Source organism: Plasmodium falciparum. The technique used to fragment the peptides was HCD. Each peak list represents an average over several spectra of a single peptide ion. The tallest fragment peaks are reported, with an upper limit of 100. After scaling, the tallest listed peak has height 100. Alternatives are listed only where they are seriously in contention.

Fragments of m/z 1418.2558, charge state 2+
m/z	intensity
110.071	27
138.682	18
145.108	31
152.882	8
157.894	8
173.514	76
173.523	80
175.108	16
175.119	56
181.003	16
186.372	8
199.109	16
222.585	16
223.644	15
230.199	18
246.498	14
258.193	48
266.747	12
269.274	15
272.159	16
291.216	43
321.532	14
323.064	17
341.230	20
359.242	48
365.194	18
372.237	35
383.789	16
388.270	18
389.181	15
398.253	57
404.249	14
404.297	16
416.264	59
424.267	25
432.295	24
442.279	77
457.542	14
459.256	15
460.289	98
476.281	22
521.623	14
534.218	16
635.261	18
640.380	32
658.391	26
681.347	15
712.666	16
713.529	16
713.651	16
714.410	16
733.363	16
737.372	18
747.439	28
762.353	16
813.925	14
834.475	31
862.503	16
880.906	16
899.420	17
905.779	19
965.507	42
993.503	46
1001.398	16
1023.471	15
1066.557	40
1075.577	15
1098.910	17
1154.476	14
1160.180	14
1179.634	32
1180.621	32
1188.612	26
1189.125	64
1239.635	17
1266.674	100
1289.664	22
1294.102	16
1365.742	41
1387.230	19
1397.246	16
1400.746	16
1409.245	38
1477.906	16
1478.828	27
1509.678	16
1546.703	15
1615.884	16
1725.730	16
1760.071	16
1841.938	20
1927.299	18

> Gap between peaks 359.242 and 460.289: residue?
The interval measures 101.047 and matches threonine (T), residue mass 101.048.

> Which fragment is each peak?
110.071: imm. H
145.108: whole tag
175.119: y1
199.109: TP internal
230.199: a1
258.193: b1
272.159: GIT internal
341.230: b2-H2O
359.242: b2
365.194: LNH internal
389.181: MSGI internal
432.295: a3
442.279: b3-H2O
459.256: y4-NH3
460.289: b3
476.281: y4
534.218: PTYGD internal
640.380: b5-H2O
658.391: b5
747.439: y7
834.475: y8
965.507: y9
993.503: b8
1066.557: y10
1179.634: y11
1180.621: b21²⁺
1188.612: y22²⁺
1189.125: y22²⁺+i
1266.674: y12
1289.664: y24²⁺
1365.742: y13
1409.245: precursor-H2O²⁺
1478.828: y14
1615.884: y15

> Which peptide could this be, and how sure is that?
[iTRAQ4plex]-LTTPTYGDLNHLVSLTMSGITTSLR, probability 99%